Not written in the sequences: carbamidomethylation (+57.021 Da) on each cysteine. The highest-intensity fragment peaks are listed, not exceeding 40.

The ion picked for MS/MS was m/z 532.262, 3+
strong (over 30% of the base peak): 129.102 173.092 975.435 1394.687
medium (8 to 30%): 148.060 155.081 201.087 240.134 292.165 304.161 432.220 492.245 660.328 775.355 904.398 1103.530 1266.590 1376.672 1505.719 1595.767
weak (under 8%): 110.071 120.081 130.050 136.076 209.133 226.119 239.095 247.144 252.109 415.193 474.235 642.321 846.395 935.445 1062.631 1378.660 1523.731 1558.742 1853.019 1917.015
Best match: AEKYKAEDEVQRE - confident, 99%
Calculated mass: 1593.7635 Da | Explained intensity: 66% | Residues the ladder does not order: E9-V10
Fragment matches:
173.09: a2
1394.69: y11
975.44: y8
1266.59: y10
1103.53: y9
660.33: y5
775.36: y6
432.22: y3
201.09: b2
148.06: y1
1505.72: y12-H2O
904.40: y7
292.17: internal KY
492.25: b4
304.16: y2
1376.67: y11-H2O
1523.73: y12
130.05: y1-H2O
136.08: imm. Y
415.19: y3-NH3
642.32: y5-H2O
935.45: b8
474.24: b4-H2O

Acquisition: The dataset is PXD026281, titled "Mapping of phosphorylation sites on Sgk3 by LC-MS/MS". Organism: Homo sapiens. Conditions of this sample: strain: HEK 293T cells (expression host); material: purified recombinant Sgk3 protein; extract: GluC digest. The peptides come from proteins digested with Glu-C. What were the spectra measured on? Q Exactive. Peaks come from MaxQuant's processed lists, in which most multiply charged fragments are given as 1+.